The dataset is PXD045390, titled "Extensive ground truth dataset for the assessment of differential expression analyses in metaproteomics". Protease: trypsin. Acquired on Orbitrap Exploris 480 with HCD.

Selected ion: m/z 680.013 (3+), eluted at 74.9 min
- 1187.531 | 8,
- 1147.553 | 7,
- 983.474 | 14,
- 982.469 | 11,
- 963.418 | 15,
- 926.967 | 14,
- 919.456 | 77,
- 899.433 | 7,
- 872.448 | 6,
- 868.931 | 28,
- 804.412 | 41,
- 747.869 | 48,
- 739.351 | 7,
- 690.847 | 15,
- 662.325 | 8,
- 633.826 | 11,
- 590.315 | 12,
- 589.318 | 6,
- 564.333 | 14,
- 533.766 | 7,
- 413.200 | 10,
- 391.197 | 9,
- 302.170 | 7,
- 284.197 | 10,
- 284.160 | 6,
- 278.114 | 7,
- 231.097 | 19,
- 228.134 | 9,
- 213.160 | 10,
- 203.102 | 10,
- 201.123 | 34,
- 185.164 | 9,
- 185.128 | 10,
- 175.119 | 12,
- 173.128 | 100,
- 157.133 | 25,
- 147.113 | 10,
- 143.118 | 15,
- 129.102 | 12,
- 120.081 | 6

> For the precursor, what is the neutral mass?
2037.017 Da [(m/z − 1.00728) × 3].

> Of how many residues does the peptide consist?
18 amino acid residues.

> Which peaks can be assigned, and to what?
120.081 is immonium F | 173.128 is a2 | 175.119 is y1 | 201.123 is b2 | 203.102 is int(TE-CO) | 228.134 is int(LN) | 231.097 is int(TE) | 284.160 is b3-H2O | 302.170 is b3 | 413.200 is b4-H2O | 533.766 is y9²⁺ | 590.315 is y10²⁺ | 633.826 is y11²⁺ | 690.847 is y12²⁺ | 739.351 is y13-NH3²⁺ | 747.869 is y13²⁺ | 804.412 is y14²⁺ | 868.931 is y15²⁺ | 919.456 is y16²⁺

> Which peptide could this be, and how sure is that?
SITELNNSISTESFRPSR
How sure: high, 99%
Other possibilities: none found

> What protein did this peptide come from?
Transferase involved in acidic exopolysaccharide biosynthesis (pssA, Q1MCT8, Rhizobium johnstonii), residues 24 to 41; it is shared, with other genes numbering 7.

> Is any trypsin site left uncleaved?
No site was missed.

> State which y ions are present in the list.
y1, y9, y10, y11, y12, y13, y14, y15 and y16.

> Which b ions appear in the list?
b2 and b3.